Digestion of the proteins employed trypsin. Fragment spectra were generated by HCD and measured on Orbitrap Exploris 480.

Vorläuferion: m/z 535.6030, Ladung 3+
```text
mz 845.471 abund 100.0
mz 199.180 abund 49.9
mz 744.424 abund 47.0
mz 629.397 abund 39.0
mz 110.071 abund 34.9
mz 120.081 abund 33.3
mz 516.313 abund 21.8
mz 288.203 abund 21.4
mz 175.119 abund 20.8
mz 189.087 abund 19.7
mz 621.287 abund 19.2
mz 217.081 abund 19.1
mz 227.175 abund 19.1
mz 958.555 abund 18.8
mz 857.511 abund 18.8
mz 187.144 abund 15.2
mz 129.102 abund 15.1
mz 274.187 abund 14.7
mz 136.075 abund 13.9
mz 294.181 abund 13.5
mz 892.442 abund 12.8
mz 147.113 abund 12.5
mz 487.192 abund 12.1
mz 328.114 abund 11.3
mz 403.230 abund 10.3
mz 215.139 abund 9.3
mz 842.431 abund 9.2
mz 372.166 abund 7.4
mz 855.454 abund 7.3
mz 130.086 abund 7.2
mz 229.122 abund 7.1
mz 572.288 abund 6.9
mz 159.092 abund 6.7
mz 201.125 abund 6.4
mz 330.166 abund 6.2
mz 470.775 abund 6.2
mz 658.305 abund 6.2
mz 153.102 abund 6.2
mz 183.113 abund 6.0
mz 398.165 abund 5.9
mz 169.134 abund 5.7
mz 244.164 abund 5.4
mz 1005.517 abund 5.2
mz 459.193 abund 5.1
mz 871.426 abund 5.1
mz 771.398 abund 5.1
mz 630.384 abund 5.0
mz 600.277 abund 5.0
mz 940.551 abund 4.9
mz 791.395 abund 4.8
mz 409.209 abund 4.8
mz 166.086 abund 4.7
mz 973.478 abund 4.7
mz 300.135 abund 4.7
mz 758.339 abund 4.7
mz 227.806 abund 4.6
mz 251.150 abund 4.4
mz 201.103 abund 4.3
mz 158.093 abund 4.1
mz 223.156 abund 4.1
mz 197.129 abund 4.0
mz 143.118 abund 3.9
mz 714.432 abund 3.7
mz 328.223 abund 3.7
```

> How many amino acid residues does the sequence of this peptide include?
A total of 14 residues.

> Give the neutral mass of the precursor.
Result 1603.787 Da; calc: (m/z − 1.00728) × 3.

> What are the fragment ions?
[(147.113, "y1 +K"), (294.181, "y2 +F"), (409.209, "y3 +D"), (621.287, "y5 +PD"), (791.395, "y7 +GL"), (892.442, "y8 +T"), (1005.517, "y9 +I"), (229.122, "b2 +ID"), (600.277, "b5 +SFH"), (871.426, "b8 +ITG"), (129.102, "y1-H2O"), (130.086, "y1-NH3"), (201.125, "a2"), (328.114, "int(PDD)"), (372.166, "int(SFH)"), (487.192, "int(DSFH)"), (110.071, "imm H"), (120.081, "imm F")]

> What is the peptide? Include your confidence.
IDSFHITGLPDDFK
Certainty: almost certain
Other candidates: -